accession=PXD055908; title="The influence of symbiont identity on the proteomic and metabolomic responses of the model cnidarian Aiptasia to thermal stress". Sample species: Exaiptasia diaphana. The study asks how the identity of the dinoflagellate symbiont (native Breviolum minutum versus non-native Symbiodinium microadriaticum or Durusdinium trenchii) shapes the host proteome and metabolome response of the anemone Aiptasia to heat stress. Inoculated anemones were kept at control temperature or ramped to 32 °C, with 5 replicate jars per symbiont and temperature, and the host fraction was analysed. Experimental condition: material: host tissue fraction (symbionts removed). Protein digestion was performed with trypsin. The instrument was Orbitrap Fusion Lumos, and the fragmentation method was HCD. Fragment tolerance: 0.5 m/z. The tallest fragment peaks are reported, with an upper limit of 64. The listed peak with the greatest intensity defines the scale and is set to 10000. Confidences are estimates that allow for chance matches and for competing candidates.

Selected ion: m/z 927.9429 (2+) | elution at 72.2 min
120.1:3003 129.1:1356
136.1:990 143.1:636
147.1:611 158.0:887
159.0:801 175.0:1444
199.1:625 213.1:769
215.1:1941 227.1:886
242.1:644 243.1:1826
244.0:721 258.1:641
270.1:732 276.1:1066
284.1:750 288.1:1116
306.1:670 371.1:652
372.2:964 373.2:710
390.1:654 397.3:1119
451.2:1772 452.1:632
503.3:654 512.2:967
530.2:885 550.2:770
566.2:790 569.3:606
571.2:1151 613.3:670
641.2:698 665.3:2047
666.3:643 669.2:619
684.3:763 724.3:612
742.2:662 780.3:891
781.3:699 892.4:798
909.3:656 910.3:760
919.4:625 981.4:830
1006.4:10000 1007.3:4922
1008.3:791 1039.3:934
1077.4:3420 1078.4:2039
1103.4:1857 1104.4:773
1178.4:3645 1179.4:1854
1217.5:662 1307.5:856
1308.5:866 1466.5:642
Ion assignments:
120.1 immonium F
136.1 immonium Y
158.0 y1-NH3
175.0 y1
215.1 a2
243.1 b2
372.2 b3-H2O
390.1 b3
451.2 y3
452.1 y3 M+1
530.2 b5-H2O or y9-H2O++
566.2 y4
665.3 y5
666.3 y5 M+1
724.3 y13-H2O++
780.3 y6
892.4 y7-NH3
909.3 y7
1006.4 y8
1007.3 y8 M+1
1077.4 y9
1078.4 y9 M+1
1178.4 y10
1179.4 y10 M+1
1307.5 y11
1308.5 y11 M+1
Putative peptide: ELFGTETAPEDVDLYR
Probability: 99%
Calculated mass: 1853.8683 Da | Matched intensity: 62% | Bonds covered: 12 of 15 | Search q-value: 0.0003 | From protein: Gelsolin-like domain-containing protein (A0A913XRM5) | Position in protein: 277-292 | Taxon: Exaiptasia diaphana | Neutral mass: 1853.871 Da